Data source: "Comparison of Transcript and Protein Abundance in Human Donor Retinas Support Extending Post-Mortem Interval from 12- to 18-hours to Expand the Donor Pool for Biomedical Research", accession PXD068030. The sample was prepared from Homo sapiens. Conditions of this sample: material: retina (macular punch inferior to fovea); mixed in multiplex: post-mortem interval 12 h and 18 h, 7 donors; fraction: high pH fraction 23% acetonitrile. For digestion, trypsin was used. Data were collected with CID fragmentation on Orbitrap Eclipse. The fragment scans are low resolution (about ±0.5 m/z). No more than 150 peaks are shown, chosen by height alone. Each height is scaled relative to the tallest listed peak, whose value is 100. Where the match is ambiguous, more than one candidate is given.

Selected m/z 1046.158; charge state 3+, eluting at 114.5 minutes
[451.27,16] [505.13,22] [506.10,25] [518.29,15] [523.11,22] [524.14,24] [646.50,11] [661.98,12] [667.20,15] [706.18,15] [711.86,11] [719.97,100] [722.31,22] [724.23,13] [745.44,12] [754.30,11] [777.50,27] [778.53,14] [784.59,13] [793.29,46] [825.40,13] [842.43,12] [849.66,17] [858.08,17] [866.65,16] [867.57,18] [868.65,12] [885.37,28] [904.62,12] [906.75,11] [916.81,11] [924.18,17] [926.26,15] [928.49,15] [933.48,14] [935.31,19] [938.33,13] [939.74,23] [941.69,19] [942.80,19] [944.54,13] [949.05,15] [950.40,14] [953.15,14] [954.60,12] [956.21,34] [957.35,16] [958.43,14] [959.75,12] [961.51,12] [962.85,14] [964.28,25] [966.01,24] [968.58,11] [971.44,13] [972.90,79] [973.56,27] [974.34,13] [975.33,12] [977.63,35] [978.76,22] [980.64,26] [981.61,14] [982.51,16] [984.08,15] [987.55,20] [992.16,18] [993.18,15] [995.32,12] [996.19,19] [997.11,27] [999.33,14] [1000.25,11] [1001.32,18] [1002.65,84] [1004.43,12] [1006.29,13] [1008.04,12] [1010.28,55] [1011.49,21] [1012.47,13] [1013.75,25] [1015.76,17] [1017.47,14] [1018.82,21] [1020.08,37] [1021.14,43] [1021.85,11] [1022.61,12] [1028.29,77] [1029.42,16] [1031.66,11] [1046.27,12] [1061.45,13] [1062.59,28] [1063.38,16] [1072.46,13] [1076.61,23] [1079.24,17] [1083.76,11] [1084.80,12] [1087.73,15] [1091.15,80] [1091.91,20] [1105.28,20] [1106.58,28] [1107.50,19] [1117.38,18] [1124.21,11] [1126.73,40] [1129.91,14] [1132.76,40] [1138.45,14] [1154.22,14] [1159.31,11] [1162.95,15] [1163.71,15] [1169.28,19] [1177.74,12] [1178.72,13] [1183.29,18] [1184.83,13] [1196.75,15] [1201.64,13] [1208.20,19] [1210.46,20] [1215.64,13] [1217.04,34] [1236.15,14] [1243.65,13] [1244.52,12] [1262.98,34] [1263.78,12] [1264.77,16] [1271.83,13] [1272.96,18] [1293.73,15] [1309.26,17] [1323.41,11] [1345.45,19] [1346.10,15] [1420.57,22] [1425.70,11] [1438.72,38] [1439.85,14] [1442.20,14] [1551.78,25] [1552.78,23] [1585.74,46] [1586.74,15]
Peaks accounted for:
mz,ion
722.31,y_5
885.37,y_6
1551.78,y_13
1106.58,b_9
719.97,b_12++
1585.74,b_13
793.29,b_13++
977.63,b_17++
1091.15,b_19++
1126.73,b_20++
1208.20,b_21++
1017.47,b_8-H2O
1438.72,b_12 or b_24++
1107.50,b_9 isotope
1552.78,y_13 isotope
1586.74,b_13 isotope
Leading candidate: (+304.21)-LSGGDDDAAGQFFPEAAQVAYQM(+15.99)WEL (0.90)
Modifications: a TMTpro tag on the N-terminus and oxidation on M23 | Theoretical neutral mass: 3135.4456 Da | Share of listed intensity explained: 19% | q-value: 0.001 | Observed mass: 3135.452 Da | Order not shown by the fragments: L1-A9, G10-F12, P14-A17, Q18-V19, Q22-L26